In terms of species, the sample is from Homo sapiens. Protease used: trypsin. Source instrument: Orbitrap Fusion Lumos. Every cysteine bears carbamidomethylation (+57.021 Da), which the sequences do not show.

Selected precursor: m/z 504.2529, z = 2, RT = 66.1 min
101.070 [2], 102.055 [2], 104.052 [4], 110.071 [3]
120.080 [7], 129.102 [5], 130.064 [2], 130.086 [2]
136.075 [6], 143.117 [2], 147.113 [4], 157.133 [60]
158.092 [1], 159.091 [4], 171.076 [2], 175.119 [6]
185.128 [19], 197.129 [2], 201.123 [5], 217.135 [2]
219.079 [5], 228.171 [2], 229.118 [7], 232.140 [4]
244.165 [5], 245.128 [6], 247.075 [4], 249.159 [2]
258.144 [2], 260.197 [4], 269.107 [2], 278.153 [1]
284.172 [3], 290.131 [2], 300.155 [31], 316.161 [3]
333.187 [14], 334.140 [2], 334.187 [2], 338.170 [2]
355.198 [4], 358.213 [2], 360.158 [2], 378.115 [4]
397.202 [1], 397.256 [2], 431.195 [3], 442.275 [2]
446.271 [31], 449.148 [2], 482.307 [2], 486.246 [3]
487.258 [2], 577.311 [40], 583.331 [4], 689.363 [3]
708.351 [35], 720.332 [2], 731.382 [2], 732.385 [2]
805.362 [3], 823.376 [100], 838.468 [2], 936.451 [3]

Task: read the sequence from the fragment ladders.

The precursor appears at m/z 504.2529 with charge 2+; its neutral mass is 1006.491 Da.

y-ion ladder, read starting at the C-terminus, from H2O plus a proton (19.018):
y1 175.119: +156.101 = R
y2 232.140: +57.021 = G
y3 333.187: +101.047 = T
y4 446.271: +113.084 = L/I
y5 577.311: +131.040 = M
y6 708.351: +131.040 = M
y7 823.376: +115.025 = D
Between the last y ion and the whole peptide (MH+): 184.12 = a gap consistent with A + L/I

With a proton (1.007) as the starting point, the b ladder from the N-terminus reads:
b2 185.128: +184.121 = a gap consistent with A + L/I
b3 300.155: +115.027 = D
b4 431.195: +131.040 = M

These singly charged ions give only part of the sequence: <gap 184.121>DMMLTGR. L = Leu or Ile.

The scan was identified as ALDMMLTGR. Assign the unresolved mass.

184.121 = AL (calculated 184.121)
Its calculated mass is 1006.494 Da, and the precursor gives 1006.491.

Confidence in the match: 99%
Interpreted peaks: Imm-M = 104.052, a2 = 157.133, y1-NH3 = 158.092, y1 = 175.119, b2 = 185.128, int. LD-CO = 201.123, int. DM-CO = 219.079, int. LD = 229.118, y2 = 232.140, int. DM = 247.075, b3 = 300.155, y3-NH3 = 316.161, y3 = 333.187, int. LDM = 360.158, int. DMM = 378.115, b4 = 431.195, y4 = 446.271, y5 = 577.311, y6 = 708.351, y7-H2O = 805.362, y7 = 823.376